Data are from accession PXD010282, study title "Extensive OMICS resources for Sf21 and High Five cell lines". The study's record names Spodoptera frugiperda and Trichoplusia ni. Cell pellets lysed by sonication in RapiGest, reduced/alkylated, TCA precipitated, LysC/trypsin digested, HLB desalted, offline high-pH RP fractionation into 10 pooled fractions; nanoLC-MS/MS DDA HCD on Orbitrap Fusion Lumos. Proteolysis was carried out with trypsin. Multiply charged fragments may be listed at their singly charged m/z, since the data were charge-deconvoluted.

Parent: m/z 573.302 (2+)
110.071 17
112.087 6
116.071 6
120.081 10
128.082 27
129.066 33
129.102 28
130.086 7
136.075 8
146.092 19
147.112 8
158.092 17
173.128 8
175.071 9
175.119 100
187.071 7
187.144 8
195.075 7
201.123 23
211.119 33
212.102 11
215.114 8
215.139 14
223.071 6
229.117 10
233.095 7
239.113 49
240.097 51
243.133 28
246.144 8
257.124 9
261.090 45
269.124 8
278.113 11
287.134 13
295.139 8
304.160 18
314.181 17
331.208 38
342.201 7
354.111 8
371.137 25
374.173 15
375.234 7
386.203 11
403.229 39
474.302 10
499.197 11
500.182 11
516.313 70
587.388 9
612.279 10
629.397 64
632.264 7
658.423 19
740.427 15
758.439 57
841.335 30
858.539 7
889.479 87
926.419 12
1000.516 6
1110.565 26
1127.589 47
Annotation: 112.087 imm. R-NH3; 158.092 y1-NH3; 175.119 y1; 201.123 VE-CO internal; 215.139 EI-CO internal; 229.117 VE internal; 233.095 ME-CO internal; 239.113 b2-H2O; 240.097 b2-NH3; 243.133 EI internal; 257.124 b2; 261.090 ME internal; 287.134 y2-NH3; 304.160 y2; 342.201 IVE internal; 371.137 b3-NH3; 374.173 MEI internal; 386.203 y3-NH3; 403.229 y3; 499.197 b4-H2O; 500.182 b4-NH3; 516.313 y4; 612.279 b5-H2O; 629.397 y5; 740.427 y6-H2O; 758.439 y6; 889.479 y7; 1000.516 y8-NH3
Sequence: QQMEIIVER
Probability: 99%
PTMs: none
Monoisotopic mass: 1144.5910 Da
Explained intensity: 61%
Bonds covered: 7 of 8
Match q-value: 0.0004
Measured neutral mass: 1144.589 Da
Order not shown by the fragments: none